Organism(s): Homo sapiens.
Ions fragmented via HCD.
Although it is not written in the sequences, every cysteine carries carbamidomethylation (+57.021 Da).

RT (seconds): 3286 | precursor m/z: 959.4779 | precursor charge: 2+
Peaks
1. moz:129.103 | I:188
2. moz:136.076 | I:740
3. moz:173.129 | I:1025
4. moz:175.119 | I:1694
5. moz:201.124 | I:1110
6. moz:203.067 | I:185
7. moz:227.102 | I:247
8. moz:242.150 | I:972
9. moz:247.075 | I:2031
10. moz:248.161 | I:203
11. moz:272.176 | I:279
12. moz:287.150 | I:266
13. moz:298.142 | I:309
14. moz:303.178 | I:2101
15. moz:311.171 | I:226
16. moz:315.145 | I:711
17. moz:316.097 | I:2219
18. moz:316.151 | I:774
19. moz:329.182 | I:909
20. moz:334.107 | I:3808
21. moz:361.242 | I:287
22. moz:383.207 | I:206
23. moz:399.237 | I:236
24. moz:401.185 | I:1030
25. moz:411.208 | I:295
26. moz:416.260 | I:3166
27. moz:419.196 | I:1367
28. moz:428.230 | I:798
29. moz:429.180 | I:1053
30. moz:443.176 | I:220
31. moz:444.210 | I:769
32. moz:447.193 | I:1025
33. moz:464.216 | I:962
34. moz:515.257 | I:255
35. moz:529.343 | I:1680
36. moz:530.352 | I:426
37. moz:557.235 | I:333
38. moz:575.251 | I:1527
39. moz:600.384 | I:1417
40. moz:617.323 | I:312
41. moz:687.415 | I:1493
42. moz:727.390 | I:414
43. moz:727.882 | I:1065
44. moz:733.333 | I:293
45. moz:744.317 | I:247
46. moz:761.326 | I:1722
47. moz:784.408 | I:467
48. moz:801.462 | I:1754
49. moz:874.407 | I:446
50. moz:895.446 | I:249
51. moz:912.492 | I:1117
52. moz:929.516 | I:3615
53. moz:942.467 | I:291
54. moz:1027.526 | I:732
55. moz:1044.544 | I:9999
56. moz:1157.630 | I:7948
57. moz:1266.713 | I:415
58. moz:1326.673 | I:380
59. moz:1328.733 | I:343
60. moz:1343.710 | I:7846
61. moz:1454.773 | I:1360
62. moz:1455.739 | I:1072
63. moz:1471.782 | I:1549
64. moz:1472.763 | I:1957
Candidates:
1) MDSLQWIDQNSALLQR 99%
Mods: none
Calculated monoisotopic mass: 1916.9414 Da
Precursor error: -0.1 ppm
Share of listed intensity explained: 82%
Cleavages seen: 14 of 15
Taxon: Homo sapiens
Residues whose order the peaks leave open: M1-D2
Identified fragments: 1044.544 -> y9; 1157.630 -> y10; 1343.710 -> y11; 334.107 -> b3; 929.516 -> y8; 416.260 -> y3; 316.097 -> b3-H2O; 303.178 -> y2; 247.075 -> b2; 801.462 -> y7; 761.326 -> b6; 175.119 -> y1; 529.343 -> y4; 575.251 -> b5; 687.415 -> y6; 600.384 -> y5; 419.196 -> a4; 912.492 -> y8-NH3; 201.124 -> internal SL; 429.180 -> b4-H2O; 173.129 -> internal SL-CO; 447.193 -> b4; 242.150 -> internal LQ; 329.182 -> internal SLQ; 428.230 -> internal LQW; 316.151 -> internal DSL; 444.210 -> internal DSLQ; 1027.526 -> y9-NH3; 315.145 -> internal QW; 874.407 -> b7; 1326.673 -> y11-NH3; 557.235 -> b5-H2O; 298.142 -> internal DSL-H2O; 733.333 -> a6; 287.150 -> internal QW-CO; 399.237 -> y3-NH3; 311.171 -> internal SLQ-H2O; 203.067 -> internal DS